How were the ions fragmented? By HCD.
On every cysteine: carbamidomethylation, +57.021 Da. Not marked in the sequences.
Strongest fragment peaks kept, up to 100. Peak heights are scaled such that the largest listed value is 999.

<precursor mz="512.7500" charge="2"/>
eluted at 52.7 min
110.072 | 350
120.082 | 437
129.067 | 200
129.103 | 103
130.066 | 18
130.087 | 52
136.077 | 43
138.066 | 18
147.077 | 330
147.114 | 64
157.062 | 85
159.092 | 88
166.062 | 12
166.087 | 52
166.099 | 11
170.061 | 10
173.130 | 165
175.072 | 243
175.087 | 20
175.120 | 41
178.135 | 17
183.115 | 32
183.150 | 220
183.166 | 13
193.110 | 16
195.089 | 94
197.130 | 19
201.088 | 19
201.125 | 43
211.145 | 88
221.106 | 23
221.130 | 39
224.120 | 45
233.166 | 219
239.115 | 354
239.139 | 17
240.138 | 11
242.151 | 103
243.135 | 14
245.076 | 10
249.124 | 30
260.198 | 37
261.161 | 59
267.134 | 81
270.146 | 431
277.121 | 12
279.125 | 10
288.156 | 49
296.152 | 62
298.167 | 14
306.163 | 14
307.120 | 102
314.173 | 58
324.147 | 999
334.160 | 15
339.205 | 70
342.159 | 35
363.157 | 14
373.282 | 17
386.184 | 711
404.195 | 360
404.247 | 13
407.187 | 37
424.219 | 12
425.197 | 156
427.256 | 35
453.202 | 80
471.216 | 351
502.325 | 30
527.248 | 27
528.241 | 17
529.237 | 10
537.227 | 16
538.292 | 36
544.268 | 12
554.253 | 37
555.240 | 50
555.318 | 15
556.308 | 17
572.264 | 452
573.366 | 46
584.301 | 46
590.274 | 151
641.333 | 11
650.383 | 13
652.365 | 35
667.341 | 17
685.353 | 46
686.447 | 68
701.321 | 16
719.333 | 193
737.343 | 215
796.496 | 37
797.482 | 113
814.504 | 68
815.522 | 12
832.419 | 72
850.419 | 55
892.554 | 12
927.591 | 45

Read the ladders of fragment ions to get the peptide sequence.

The precursor at m/z 512.7500, charge 2+, has a neutral mass of 1023.485 Da.

Here is the y series, read from the C-terminus and starting from water plus a proton (19.018):
y1 166.087: +147.069 = F
y2 267.134: +101.047 = T
y3 404.195: +137.061 = H
y4 590.274: +186.079 = W
y5 737.343: +147.069 = F
Last y -> MH+ (whole peptide): 287.15 = perhaps M + R (order unknown)

b series, N-terminal residue first, counted from a proton (1.007):
b2 175.072: +174.065 = a mass that would fit S + S
b3 288.156: +113.084 = L/I

So far the sequence reads [gap 174.065]LFWHTF, with masses in place of the unread parts. L stands for leucine or isoleucine, which have the same mass.

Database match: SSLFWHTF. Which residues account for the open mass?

174.065 = SS (calculated 174.064)
Calculated mass 1023.481 Da; observed 1023.485 Da.

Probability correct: 99%
Annotated peaks:
166.087	y1
267.134	y2
404.195	y3
590.274	y4
737.343	y5
175.072	b2
288.156	b3
249.124	y2-H2O
386.184	y3-H2O
572.264	y4-H2O
719.333	y5-H2O
832.419	y6-H2O
157.062	b2-H2O
270.146	b3-H2O
147.077	a2
173.130	int. SL-CO
183.115	int. SL-H2O
201.125	int. SL
221.106	int. HT-H2O
233.166	int. LF-CO
239.115	int. HT
261.161	int. LF
296.152	int. WH-CO
324.147	int. WH
407.187	int. WHT-H2O
425.197	int. WHT
471.216	int. FWH
584.301	int. LFWH
110.072	immonium H
120.082	immonium F
159.092	immonium W